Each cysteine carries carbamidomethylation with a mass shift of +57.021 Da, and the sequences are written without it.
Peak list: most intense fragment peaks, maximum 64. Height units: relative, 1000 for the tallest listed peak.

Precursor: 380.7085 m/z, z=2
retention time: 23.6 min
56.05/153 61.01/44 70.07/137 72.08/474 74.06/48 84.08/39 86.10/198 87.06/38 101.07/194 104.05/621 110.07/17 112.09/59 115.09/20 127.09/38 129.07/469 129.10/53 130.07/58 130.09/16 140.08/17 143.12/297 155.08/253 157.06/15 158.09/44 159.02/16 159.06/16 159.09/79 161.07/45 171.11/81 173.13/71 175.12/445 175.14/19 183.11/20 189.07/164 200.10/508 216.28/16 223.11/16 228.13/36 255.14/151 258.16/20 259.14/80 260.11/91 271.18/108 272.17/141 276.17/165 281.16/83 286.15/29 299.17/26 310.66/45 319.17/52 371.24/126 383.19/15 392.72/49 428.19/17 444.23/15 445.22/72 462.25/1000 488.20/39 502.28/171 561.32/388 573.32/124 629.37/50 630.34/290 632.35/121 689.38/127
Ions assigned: 175.12 is y(1) +R; 276.17 is y(2) +T; 462.25 is y(3) +W; 561.32 is y(4) +V; 281.16 is y(4)²⁺; 632.35 is y(5) +A; 689.38 is y(6) +G; 129.07 is b(2) +AG; 200.10 is b(3) +A; 299.17 is b(4) +V; 158.09 is y(1)-NH3; 258.16 is y(2)-H2O; 259.14 is y(2)-NH3; 444.23 is y(3)-H2O; 445.22 is y(3)-NH3; 101.07 is a(2); 271.18 is a(4); 143.12 is internal AV-CO; 171.11 is internal AV; 228.13 is internal GAV; 286.15 is internal VW; 72.08 is Imm-V; 74.06 is Imm-T; 112.09 is Imm-R-NH3; 159.09 is Imm-W
Likeliest peptide: AGAVWTR (firm)
Modifications: none
Calculated monoisotopic mass: 759.4028 Da
Precursor error: -0.4 ppm
Intensity explained: 59%
Cleavages seen: 6 of 6
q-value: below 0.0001
Protein: Serine/threonine protein phosphatase (FRAAL0280, Q0RTY8)
Location: 604-610
Precursor neutral mass: 759.402 Da
Residues the ladder does not order: none
Likely interfering peptide: MGAMVPR, charge 2, m/z 381.19; its peaks: 189.07 is b(2); 260.11 is b(3); 272.17 is y(2); 371.24 is y(3); 502.28 is y(4); 573.32 is y(5); 630.34 is y(6)

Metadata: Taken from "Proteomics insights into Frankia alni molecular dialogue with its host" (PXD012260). Taxonomy: Frankia alni ACN14a. The sample: strain: ACN14a. The protein sample was treated with trypsin for digestion. Instrument of acquisition: Q Exactive.